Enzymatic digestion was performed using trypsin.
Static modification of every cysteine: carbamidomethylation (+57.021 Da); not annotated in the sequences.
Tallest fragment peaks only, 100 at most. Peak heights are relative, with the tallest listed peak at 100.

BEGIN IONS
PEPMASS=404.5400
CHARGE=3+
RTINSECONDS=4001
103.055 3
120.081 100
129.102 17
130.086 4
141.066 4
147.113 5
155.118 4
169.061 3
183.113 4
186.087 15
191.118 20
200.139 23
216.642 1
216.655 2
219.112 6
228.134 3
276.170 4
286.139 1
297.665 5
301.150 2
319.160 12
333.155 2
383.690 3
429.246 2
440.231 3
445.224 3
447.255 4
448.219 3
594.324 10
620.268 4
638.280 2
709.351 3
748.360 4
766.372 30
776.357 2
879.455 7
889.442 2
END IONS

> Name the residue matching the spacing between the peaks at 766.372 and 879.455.
That is a gap of 113.083, so it matches leucine or isoleucine (L/I) (residue mass 113.084).

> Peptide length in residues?
11 residues long.

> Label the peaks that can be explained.
y1 +K = 147.11; y3 +GD = 319.16; y4 +K = 447.26; y5 +F = 594.32; y5²⁺ = 297.67; y6 +D = 709.35; y7 +G = 766.37; y7²⁺ = 383.69; y8 +L = 879.46; y8²⁺ = 440.23; b2 +FA = 219.11; b3 +N = 333.16; y1-H2O = 129.10; y1-NH3 = 130.09; y3-H2O = 301.15; y4-H2O = 429.25; y7-H2O = 748.36; a2 = 191.12; internal-AN = 186.09; internal-NL-CO = 200.14; internal-NL = 228.13; internal-FK = 276.17; internal-LGD = 286.14; internal-GDFK = 448.22; imm. F = 120.08

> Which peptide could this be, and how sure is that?
FANLGDFKGDK 99%

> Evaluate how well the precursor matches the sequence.
Theory gives m/z 404.5400; the error is then -0.1 ppm.

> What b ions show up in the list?
b2 and b3.

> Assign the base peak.
m/z 120.081 = imm. F; the immonium ion of phenylalanine.

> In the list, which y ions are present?
y1, y3, y4, y5, y6, y7 and y8.